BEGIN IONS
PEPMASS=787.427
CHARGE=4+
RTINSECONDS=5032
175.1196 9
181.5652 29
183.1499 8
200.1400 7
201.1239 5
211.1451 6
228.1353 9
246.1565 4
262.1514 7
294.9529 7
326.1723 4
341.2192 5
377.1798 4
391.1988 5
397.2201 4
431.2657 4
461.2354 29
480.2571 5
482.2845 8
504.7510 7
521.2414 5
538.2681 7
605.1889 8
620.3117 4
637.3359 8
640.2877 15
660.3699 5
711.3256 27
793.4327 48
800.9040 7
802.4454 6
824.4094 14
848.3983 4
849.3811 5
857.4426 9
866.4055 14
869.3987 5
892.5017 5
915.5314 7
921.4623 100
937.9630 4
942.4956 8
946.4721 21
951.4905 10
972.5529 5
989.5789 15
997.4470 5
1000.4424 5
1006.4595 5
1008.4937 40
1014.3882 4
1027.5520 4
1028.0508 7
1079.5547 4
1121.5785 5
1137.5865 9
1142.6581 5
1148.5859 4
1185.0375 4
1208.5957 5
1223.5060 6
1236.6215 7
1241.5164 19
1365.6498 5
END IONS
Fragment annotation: y1 = 175.12; y2 = 246.16; y4 = 482.28; y7 = 793.43; y7^2 = 397.22; y8 = 892.50; y10 = 1137.59; y17^2 = 946.47; b3 = 431.27; b7 = 802.45; b8 = 915.53; b9 = 972.55; b10 = 1142.66; y17-NH3^2 = 937.96; y19-NH3^2 = 1079.55; int. IPD = 326.17; int. LK(+42.01)G = 341.22
Shortlist:
- FLK(+42.01)GSVQLGK(+42.01)IPDIENSVNMVPVDHVAR (confidence 0.30)
Precursor neutral mass: 3145.679 Da

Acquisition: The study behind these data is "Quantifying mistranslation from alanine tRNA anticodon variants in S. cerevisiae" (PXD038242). Species of origin: Saccharomyces cerevisiae. Experimental condition: material: cells; medium: medium lacking leucine and uracil. Protease used: trypsin. For these measurements the instrument was Orbitrap Eclipse and fragmentation was done by HCD.